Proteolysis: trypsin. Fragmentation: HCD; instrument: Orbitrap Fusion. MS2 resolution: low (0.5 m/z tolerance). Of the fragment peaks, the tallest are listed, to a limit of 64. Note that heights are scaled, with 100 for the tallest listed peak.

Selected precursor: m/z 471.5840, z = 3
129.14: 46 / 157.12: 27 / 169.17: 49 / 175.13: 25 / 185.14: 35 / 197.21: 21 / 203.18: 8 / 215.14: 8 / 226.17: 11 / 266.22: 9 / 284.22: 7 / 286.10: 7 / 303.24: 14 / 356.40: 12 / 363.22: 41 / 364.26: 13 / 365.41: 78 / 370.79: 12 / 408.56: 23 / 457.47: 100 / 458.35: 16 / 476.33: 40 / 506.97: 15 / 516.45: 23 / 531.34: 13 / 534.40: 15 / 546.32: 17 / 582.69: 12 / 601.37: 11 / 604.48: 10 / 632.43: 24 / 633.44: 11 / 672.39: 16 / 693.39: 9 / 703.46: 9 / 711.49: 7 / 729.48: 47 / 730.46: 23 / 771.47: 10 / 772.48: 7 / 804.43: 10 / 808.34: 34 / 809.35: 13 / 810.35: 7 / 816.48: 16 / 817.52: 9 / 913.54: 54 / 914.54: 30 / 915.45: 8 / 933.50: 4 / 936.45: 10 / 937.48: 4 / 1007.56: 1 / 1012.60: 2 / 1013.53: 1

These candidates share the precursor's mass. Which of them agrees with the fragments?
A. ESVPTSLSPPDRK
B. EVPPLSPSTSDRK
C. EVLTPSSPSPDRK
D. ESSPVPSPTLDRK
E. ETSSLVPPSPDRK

D - ESSPVPSPTLDRK.

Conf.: 99%
Fragment assignments: 129.14 y1-H2O; 266.22 y4²⁺; 286.10 b3-H2O; 303.24 y2; 356.40 y6-H2O²⁺; 365.41 y6²⁺; 370.79 y10³⁺; 408.56 y7²⁺; 457.47 y8²⁺; 506.97 y9²⁺; 531.34 y4; 546.32 y10-H2O²⁺; 632.43 y5; 633.44 y5 iso1; 711.49 y6-H2O; 729.48 y6; 730.46 y6 iso1; 816.48 y7; 817.52 y7 iso1; 913.54 y8; 914.54 y8 iso1; 1012.60 y9; 1013.53 y9 iso1